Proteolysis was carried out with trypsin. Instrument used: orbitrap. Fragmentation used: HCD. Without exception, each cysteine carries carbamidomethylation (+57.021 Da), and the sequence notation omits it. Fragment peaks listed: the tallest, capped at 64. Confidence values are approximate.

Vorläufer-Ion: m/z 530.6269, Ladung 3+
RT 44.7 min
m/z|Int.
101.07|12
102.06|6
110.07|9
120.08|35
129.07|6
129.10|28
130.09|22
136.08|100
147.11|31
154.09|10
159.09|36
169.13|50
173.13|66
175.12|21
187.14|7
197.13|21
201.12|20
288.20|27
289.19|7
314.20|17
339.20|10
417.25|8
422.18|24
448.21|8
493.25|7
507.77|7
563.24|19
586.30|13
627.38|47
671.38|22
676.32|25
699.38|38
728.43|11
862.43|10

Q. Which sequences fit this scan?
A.
1. VDRTNLYTPLQAAK (very high, 99%)

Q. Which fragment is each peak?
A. {"imm. Y": 136.08, "y6": 627.38, "b6": 699.38, "y1": 147.11, "y1-H2O": 129.10, "y1-NH3": 130.09, "y2-NH3": 201.12, "y6^2": 314.20, "b5": 586.30, "imm. Q": 101.07, "y7": 728.43, "int PLQ": 339.20, "y4": 417.25, "y3": 289.19}

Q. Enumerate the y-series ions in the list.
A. y1, y3, y4, y6 and y7.

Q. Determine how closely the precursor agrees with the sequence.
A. The deviation from the calculated m/z of 530.6264 is +1.0 ppm.

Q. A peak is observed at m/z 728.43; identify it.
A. m/z 728.43 represents y7, namely the last 7 residues (TPLQAAK), charge 1+.

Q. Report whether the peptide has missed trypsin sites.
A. 1 missed, following R3.